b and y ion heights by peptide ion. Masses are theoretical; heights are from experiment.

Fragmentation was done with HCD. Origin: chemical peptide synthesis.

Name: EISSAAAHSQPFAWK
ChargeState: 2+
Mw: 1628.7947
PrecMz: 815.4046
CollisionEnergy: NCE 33
MZ: [147.113,243.134,333.192,404.229,648.350,767.368,863.441,982.459,1000.500,1071.537]
rel: [75,44,100,39,73,16,64,26,52,38]
assignment: ["y1+","b2+","y2+","y3+","y5+","b8+","y7+","b10+","y8+","y9+"]

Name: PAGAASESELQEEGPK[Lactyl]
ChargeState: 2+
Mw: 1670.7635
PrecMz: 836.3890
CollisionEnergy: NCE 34
MZ: [169.097,226.119,297.156,368.193,1304.585,1503.681,1574.718]
rel: [60,3,4,57,100,26,8]
assignment: ["b2+","b3+","b4+","b5+","y11+","y14+","y15+"]

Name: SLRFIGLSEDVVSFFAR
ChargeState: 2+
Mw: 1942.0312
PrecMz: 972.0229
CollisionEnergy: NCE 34
MZ: [175.119,201.123,246.156,357.224,393.224,504.293,559.796,617.377,627.325,726.393,787.482,825.462,871.965,940.489,1003.557,1069.531,1118.584,1156.563,1217.652,1269.647,1316.721,1326.669,1403.753,1439.753,1550.821,1586.821,1768.927]
rel: [63,22,6,36,12,7,11,10,9,12,11,78,11,20,14,10,100,30,19,15,14,62,7,27,9,24,10]
assignment: ["y1+","b2+","y2+","b3+","y3+","b4+","b10++","b5+","y5+","y6+","b7+","y7+","y15++","y8+","b9+","y9+","b10+","y10+","b11+","y11+","b12+","y12+","b13+","y13+","b14+","y14+","b16+"]

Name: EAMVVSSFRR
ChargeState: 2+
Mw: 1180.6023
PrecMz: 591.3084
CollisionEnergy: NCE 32
MZ: [175.119,201.087,326.680,331.220,332.127,376.214,425.748,431.196,491.269,526.787,530.264,565.320,617.296,652.353,751.421,850.489,981.530,1007.498]
rel: [100,82,8,4,92,12,25,30,48,91,7,13,5,41,52,20,9,27]
assignment: ["y1+","b2+","y5++","y2+","b3+","y6++","y7++","b4+","y8++","y9++","b5+","y4+","b6+","y5+","y6+","y7+","y8+","b9+"]